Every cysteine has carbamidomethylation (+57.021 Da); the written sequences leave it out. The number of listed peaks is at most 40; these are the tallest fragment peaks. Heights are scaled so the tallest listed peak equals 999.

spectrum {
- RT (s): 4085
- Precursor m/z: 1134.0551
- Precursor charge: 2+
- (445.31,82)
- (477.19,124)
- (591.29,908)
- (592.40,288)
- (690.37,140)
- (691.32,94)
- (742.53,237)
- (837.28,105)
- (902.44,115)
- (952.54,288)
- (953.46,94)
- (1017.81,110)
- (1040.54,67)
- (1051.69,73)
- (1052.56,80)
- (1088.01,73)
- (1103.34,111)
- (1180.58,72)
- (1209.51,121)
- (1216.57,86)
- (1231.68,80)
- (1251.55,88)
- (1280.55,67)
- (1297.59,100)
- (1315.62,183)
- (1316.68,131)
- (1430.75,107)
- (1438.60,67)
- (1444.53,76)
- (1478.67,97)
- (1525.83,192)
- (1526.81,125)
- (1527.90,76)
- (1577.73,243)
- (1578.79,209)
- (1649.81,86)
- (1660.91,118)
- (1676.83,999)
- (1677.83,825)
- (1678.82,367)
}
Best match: KLGQSLDCNAEVYVVPW[Dioxidation]EK
Match confidence: 85%
Competing matches: anything else (15%)
Modified residues: dioxidation on W17 | Chemical formula: C100H155N25O33S | Theoretical neutral mass: 2266.0940 Da | Intensity explained: 75% | Backbone bonds with an ion: 9 of 18 | Source protein: Kininogen-1 (KNG1, P01042) | Position in protein: 344-362 | Organism: Homo sapiens | Observed mass: 2266.096 Da | Stretches of unproven order: K1-D7, P16-K19
Matched peaks: 591.29 (y4) | 690.37 (y5 +V) | 952.54 (y7 +YV) | 1051.69 (y8 +V) | 1180.58 (y9 +E) | 1251.55 (y10 +A) | 1525.83 (y12 +CN) | 742.53 (b7) | 902.44 (b8 +C) | 1216.57 (b11 +NAE) | 1315.62 (b12 +V) | 1478.67 (b13 +Y) | 1577.73 (b14 +V) | 1676.83 (b15 +V) | 477.19 (y3-17) | 1297.59 (b12-18) | 592.40 (y4 M+1) | 953.46 (y7 M+1) | 1316.68 (b12 M+1) | 1526.81 (y12 M+1) | 1578.79 (b14 M+1) | 1677.83 (b15 M+1)

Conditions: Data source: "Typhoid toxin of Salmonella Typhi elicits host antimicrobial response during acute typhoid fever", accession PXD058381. Sampled organism(s): Homo sapiens. The sample: material: blood plasma, immunodepleted of 14 abundant proteins. Protease: trypsin. Instrument = LTQ Orbitrap Elite; fragmentation = CID. Fragments were measured at unit resolution, so match them within 0.5 m/z.